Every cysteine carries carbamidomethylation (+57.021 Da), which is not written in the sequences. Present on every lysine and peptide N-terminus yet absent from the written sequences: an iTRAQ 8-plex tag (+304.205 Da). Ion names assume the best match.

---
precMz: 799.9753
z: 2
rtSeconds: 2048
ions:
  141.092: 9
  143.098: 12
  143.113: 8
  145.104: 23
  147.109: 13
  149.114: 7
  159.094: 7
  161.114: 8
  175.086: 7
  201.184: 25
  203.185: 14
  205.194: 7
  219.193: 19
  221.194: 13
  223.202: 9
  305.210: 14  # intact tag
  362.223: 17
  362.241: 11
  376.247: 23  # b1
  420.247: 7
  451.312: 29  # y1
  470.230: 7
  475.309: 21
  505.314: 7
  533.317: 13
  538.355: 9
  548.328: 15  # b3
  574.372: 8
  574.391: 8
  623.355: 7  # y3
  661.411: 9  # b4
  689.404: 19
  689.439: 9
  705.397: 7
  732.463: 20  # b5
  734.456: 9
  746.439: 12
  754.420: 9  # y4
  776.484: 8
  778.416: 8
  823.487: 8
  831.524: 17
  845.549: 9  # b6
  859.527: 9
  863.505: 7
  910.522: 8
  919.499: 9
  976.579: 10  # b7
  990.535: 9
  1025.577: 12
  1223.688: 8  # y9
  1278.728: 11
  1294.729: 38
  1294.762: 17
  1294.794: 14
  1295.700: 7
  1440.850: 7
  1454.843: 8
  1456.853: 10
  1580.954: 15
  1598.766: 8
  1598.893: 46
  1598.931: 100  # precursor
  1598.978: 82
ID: ATALAIMGDK
Conf.: very likely
Chemical formula: C56[13C]14H123N17[15N]2O20S
Calculated monoisotopic mass: 1597.9323 Da
Precursor mass error: +2.4 ppm
Explained intensity: 26%
Bonds covered: 7 of 9
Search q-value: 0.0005
Measured neutral mass: 1597.936 Da

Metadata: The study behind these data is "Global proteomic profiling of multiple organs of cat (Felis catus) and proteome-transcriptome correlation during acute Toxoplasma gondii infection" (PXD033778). This one is from Felis catus. Recorded for this sample: time: 7 days post-infection. Cleaved with trypsin. The data come from TripleTOF 5600.